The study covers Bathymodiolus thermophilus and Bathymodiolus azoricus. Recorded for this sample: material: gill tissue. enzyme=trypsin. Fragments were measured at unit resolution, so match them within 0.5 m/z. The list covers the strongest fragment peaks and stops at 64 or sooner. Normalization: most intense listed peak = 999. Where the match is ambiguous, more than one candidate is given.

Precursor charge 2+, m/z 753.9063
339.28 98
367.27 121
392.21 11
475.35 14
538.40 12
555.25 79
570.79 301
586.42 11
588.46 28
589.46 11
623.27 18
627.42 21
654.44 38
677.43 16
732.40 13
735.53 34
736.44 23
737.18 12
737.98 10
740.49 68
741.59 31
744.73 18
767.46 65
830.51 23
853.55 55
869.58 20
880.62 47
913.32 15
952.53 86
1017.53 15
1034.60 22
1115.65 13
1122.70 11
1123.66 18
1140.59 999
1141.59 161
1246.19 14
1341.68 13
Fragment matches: y3 = 392.21; y4 = 555.25; y5 = 654.44; y6 = 767.46; y7 = 880.62; y9 = 1140.59; y9^2+ = 570.79; b4 = 367.27; b6 = 627.42; b7 = 740.49; b8 = 853.55; b9 = 952.53; b10 = 1115.65; a4 = 339.28; b7 iso1 = 741.59; y9 iso1 = 1141.59
Best hit: (-17.03)-QVGVPYILVYMNK (confidence 99%)
Monoisotopic mass: 1505.7952 Da | Matched intensity: 86% | Bonds covered: 6 of 12